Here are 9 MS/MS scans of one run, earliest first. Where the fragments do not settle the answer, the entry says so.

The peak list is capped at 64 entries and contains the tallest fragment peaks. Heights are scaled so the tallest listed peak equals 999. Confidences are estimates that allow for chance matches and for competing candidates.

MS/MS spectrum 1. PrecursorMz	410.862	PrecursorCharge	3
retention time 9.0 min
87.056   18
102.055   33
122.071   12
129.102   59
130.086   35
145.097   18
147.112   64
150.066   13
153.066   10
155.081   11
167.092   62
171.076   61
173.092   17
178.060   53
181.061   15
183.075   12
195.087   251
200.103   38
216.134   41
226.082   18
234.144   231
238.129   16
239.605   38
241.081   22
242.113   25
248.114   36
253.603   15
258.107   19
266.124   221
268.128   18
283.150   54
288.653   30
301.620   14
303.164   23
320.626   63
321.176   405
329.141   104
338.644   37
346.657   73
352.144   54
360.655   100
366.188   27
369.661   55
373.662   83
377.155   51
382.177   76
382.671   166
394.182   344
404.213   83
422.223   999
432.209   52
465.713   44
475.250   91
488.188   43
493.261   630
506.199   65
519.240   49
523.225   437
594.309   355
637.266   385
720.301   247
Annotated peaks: 147.11 (y(1) +K), 234.14 (y(2) +S), 321.18 (y(3) +S), 422.22 (y(4) +T), 493.26 (y(5) +A), 594.31 (y(6) +T), 195.09 (b(2) +GH), 266.12 (b(3) +A), 394.18 (b(4) +Q), 523.23 (b(5) +E), 637.27 (b(6) +N), 369.66 (b(7)^2 +T), 129.10 (y(1)-H2O), 130.09 (y(1)-NH3), 216.13 (y(2)-H2O), 303.16 (y(3)-H2O), 404.21 (y(4)-H2O), 475.25 (y(5)-H2O), 288.65 (y(6)-H2O^2), 248.11 (b(3)-H2O), 377.16 (b(4)-NH3), 506.20 (b(5)-NH3), 253.60 (b(5)-NH3^2), 720.30 (b(7)-H2O), 360.66 (b(7)-H2O^2), 167.09 (a(2)), 238.13 (a(3)), 366.19 (a(4)), 145.10 (internal TA-CO), 155.08 (internal TA-H2O), 173.09 (internal TA), 200.10 (internal AQ), 258.11 (internal QE), 87.06 (imm(N)), 102.06 (imm(E))
Suggested sequence: GHAQENTATSSK - 99%
Modified residues: none | Protein match: Nucleic acid binding protein (LOC102601596, M1CKN2) | Residues the ladder does not order: G1-H2

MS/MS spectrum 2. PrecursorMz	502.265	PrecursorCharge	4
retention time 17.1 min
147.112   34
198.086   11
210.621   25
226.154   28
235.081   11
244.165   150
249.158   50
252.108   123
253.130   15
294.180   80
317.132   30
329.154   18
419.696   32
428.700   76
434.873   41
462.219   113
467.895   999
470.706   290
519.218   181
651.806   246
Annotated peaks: -
Suggested sequence: unknown

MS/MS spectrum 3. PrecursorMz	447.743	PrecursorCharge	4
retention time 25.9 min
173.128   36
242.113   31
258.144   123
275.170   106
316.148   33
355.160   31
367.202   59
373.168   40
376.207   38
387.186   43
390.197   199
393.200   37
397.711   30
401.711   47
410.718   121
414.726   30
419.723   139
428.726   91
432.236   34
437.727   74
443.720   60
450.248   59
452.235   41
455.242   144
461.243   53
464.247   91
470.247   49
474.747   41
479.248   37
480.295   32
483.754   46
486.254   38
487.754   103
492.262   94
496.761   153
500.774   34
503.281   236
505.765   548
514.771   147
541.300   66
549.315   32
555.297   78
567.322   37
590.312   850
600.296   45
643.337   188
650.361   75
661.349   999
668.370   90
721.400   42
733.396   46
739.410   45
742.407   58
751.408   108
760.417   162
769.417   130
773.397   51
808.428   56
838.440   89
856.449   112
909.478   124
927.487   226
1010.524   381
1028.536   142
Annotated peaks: 275.17 (y(2) +QK), 390.20 (y(3) +D), 503.28 (y(4) +L), 590.31 (y(5) +S), 661.35 (y(6) +A), 760.42 (y(7) +V), 480.30 (b(4)), 567.32 (b(5) +S), 668.37 (b(6) +T), 769.42 (b(7) +T), 856.45 (b(8) +S), 428.73 (b(8)^2), 927.49 (b(9) +A), 464.25 (b(9)^2), 1028.54 (b(10) +T), 514.77 (b(10)^2), 643.34 (b(13)^2 +VAS), 258.14 (y(2)-NH3), 373.17 (y(3)-NH3), 486.25 (y(4)-NH3), 742.41 (y(7)-H2O), 549.32 (b(5)-H2O), 650.36 (b(6)-H2O), 751.41 (b(7)-H2O), 376.21 (b(7)-H2O^2), 838.44 (b(8)-H2O), 419.72 (b(8)-H2O^2), 909.48 (b(9)-H2O), 455.24 (b(9)-H2O^2), 1010.52 (b(10)-H2O), 505.77 (b(10)-H2O^2), 555.30 (b(11)-H2O^2), 316.15 (internal SLD), 387.19 (internal ASLD)
Suggested sequence: HKITSTTSATVASLDQK - 99%
Modified residues: none | Residues the ladder does not order: H1-T4, Q16-K17

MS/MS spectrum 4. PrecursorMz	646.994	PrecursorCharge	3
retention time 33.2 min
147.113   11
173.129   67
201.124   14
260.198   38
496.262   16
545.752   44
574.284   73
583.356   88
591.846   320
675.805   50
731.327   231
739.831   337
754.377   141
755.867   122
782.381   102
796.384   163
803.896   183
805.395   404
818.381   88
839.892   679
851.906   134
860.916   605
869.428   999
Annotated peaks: -
Suggested sequence: unassigned

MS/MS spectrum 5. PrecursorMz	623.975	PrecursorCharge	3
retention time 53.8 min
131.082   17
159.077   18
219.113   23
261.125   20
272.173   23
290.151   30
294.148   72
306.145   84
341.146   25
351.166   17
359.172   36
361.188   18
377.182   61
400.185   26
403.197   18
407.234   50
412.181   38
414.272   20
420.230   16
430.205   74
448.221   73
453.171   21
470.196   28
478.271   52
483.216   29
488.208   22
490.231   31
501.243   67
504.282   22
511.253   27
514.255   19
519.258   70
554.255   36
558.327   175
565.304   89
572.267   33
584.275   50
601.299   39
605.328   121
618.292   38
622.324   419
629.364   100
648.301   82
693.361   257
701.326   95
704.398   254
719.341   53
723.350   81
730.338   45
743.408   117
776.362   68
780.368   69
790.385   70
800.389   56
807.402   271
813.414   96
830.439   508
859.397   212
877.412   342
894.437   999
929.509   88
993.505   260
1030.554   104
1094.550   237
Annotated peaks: 294.15 (y(2) +M[Oxidation]K), 407.23 (y(3) +I), 478.27 (y(4) +A), 565.30 (y(5) +S), 622.32 (y(6) +G), 693.36 (y(7) +A), 807.40 (y(8) +N), 894.44 (y(9) +S), 993.51 (y(10) +V), 1094.55 (y(11) +T), 159.08 (b(2) +SA), 306.15 (b(3) +F), 377.18 (b(4) +A), 448.22 (b(5) +A), 519.26 (b(6) +A), 648.30 (b(7) +E), 776.36 (b(8) +Q), 877.41 (b(9) +T), 414.27 (y(4)-CH4SO), 558.33 (y(6)-CH4SO), 629.36 (y(7)-CH4SO), 743.41 (y(8)-CH4SO), 790.39 (y(8)-NH3), 830.44 (y(9)-CH4SO), 929.51 (y(10)-CH4SO), 1030.55 (y(11)-CH4SO), 359.17 (b(4)-H2O), 430.21 (b(5)-H2O), 501.24 (b(6)-H2O), 859.40 (b(9)-H2O), 131.08 (a(2)), 618.29 (parent-NH3^3), 219.11 (internal AF), 290.15 (internal AFA), 361.19 (internal AFAA), 400.19 (internal AAEQ)
Suggested sequence: SAFAAAEQTVSNAGSAIM[Oxidation]K - 99%
Modified residues: oxidation on M18 | Residues the ladder does not order: S1-A2, M18-K19

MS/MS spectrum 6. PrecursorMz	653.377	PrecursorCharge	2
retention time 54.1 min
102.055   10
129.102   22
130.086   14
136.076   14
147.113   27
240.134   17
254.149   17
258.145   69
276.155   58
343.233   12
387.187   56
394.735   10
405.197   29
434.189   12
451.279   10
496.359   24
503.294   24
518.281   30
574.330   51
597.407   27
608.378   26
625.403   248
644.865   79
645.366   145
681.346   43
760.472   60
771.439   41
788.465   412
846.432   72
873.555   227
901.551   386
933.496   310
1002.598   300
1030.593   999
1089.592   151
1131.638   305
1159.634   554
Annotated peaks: 147.11 (y(1) +K), 276.16 (y(2) +E), 405.20 (y(3) +E), 518.28 (y(4) +I), 788.47 (b(7)), 394.74 (b(7)^2), 901.55 (b(8) +I), 451.28 (b(8)^2), 1030.59 (b(9) +E), 1159.63 (b(10) +E), 129.10 (y(1)-H2O), 130.09 (y(1)-NH3), 258.15 (y(2)-H2O), 387.19 (y(3)-H2O), 771.44 (b(7)-NH3), 760.47 (a(7)), 873.56 (a(8)), 1002.60 (a(9)), 1131.64 (a(10)), 644.87 (parent-NH3^2), 102.06 (imm(E))
Suggested sequence: TKGLM[Oxidation]KIIEEK - 65% or none of these - 35%

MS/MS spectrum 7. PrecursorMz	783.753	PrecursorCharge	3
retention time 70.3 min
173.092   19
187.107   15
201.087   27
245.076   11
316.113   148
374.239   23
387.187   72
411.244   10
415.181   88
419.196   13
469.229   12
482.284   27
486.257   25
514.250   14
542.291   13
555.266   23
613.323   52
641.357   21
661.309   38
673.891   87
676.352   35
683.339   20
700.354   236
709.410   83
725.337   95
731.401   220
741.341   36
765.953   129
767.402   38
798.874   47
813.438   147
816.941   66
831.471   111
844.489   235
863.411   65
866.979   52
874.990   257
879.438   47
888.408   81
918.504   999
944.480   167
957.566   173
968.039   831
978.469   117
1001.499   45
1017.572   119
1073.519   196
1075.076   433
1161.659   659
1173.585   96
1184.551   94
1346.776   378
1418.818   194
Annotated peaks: -
Suggested sequence: no reliable match

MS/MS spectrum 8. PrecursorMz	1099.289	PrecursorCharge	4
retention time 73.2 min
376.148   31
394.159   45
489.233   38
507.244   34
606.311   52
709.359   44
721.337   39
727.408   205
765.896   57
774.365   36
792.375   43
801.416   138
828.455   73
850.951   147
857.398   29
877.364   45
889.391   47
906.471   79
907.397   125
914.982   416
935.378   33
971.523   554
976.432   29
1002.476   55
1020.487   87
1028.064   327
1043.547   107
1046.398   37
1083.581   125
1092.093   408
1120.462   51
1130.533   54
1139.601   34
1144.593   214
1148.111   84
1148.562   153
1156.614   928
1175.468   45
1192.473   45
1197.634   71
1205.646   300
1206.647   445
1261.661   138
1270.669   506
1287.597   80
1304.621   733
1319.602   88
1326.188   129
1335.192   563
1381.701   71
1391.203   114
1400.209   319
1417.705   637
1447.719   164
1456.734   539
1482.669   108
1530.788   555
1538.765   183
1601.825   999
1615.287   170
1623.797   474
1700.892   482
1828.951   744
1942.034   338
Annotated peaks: 727.41 (y(6)), 828.46 (y(7) +T), 1043.55 (y(9) +QS), 1144.59 (y(10) +T), 1304.62 (y(11) +C[Carbamidomethyl]), 1417.71 (y(12) +L), 709.36 (y(12)^2), 1530.79 (y(13) +L), 765.90 (y(13)^2), 1601.83 (y(14) +A), 801.42 (y(14)^2), 1700.89 (y(15) +V), 850.95 (y(15)^2), 1828.95 (y(16) +Q), 914.98 (y(16)^2), 1942.03 (y(17) +I), 971.52 (y(17)^2), 1028.06 (y(18)^2 +L), 1092.09 (y(19)^2 +Q), 1156.61 (y(20)^2 +E), 1270.67 (y(22)^2 +EV), 1335.19 (y(23)^2 +E), 1456.73 (y(25)^2 +NE), 1623.80 (y(28)^2 +GNY), 394.16 (b(3) +YET), 507.24 (b(4) +L), 606.31 (b(5) +V), 721.34 (b(6) +D), 792.38 (b(7) +A), 907.40 (b(8) +D), 1020.49 (b(9) +L), 1319.60 (b(12) +QGN), 1482.67 (b(13) +Y), 1287.60 (y(11)-NH3), 906.47 (y(16)-NH3^2), 1083.58 (y(19)-NH3^2), 1148.11 (y(20)-NH3^2), 1197.63 (y(21)-NH3^2), 1261.66 (y(22)-H2O^2), 1326.19 (y(23)-H2O^2), 1391.20 (y(24)-NH3^2), 1447.72 (y(25)-H2O^2), 1615.29 (y(28)-NH3^2), 376.15 (b(3)-H2O), 489.23 (b(4)-H2O), 774.37 (b(7)-H2O), 889.39 (b(8)-H2O), 1002.48 (b(9)-H2O), 1130.53 (b(10)-H2O)
Suggested sequence: YETLVDADLQGNYNEEEVEQLIQVALLC[Carbamidomethyl]TQSTPTERPK - 99%
Modified residues: carbamidomethylation on C28 | Residues the ladder does not order: Y1-T3, G11-N12, N14-E15, E17-V18, Q30-S31, P33-K38

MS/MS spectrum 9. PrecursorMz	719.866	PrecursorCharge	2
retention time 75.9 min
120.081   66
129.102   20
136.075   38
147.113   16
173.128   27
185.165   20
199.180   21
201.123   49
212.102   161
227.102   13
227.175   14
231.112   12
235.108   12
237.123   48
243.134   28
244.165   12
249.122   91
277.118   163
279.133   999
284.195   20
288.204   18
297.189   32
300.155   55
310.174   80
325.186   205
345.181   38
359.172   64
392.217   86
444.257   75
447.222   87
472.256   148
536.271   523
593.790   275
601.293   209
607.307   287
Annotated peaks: -
Suggested sequence: unassigned

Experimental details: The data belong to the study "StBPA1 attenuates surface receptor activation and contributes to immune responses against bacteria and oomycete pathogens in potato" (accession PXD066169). Material from Solanum tuberosum was analysed. Experimental condition: material: recombinant protein (GST-StBPA) in vitro kinase reaction; treatment: MBP-StBAK1 kinase domain. Proteins were cut into peptides with trypsin. The data come from Q Exactive.